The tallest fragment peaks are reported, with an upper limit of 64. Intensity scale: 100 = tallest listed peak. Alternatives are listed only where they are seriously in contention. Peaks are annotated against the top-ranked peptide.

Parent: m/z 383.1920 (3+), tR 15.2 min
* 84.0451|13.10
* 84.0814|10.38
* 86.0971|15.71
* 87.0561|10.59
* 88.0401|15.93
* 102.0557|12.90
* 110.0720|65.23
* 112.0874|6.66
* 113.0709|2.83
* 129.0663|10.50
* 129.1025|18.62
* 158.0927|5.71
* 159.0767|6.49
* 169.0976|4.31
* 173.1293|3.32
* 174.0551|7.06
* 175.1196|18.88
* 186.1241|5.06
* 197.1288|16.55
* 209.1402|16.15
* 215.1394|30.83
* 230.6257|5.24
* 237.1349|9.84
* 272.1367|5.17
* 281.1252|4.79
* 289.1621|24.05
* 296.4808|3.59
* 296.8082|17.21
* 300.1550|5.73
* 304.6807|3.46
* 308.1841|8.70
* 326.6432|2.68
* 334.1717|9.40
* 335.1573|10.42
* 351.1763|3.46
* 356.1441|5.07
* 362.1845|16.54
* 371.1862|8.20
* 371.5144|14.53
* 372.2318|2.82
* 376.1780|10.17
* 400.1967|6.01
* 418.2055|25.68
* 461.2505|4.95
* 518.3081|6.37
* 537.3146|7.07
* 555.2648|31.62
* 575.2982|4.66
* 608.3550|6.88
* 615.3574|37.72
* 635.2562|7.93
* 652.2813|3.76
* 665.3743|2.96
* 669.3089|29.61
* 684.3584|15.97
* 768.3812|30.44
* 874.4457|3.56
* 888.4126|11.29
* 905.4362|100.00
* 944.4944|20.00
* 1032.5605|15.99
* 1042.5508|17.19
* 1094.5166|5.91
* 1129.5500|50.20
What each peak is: 175.1196 (y1 +R) | 289.1621 (y2 +N) | 418.2055 (y3 +E) | 555.2648 (y4 +H) | 669.3089 (y5 +N) | 335.1573 (y5²⁺) | 768.3812 (y6 +V) | 905.4362 (y7 +H) | 158.0927 (y1-NH3) | 272.1367 (y2-NH3) | 400.1967 (y3-H2O) | 652.2813 (y5-NH3) | 326.6432 (y5-NH3²⁺) | 376.1780 (y6-NH3²⁺) | 888.4126 (y7-NH3) | 362.1845 (b3-H2O) | 461.2505 (b4-H2O) | 575.2982 (b5-H2O) | 102.0557 (a1) | 215.1394 (a2) | 209.1402 (internal-HV-CO) | 237.1349 (internal-HV) | 351.1763 (internal-HVN) | 84.0451 (immonium E-H2O) | 86.0971 (immonium L/I) | 87.0561 (immonium N) | 110.0720 (immonium H) | 112.0874 (immonium R-NH3)
Proposed sequence: EIHVNHENR [99%]
PTMs: none | Chemical formula: C47H74N18O16 | Cleavages seen: 7 of 8 | Protein: E3 ubiquitin-protein ligase RNF6 (RNF6, Q9Y252) | Residues: 152-160 | Observed mass: 1146.554 Da | Residues whose order the peaks leave open: E1-I2

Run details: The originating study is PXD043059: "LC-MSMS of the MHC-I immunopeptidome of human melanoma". The analysed material came from Homo sapiens. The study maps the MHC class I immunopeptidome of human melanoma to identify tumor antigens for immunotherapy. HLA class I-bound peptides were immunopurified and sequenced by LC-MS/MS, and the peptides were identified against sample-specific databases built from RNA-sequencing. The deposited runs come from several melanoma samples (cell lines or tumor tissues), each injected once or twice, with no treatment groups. Sample details: extract: MHC class I immunoprecipitated peptides. Keep in mind that nobody digested this sample with a protease before measuring it. Instrument = orbitrap.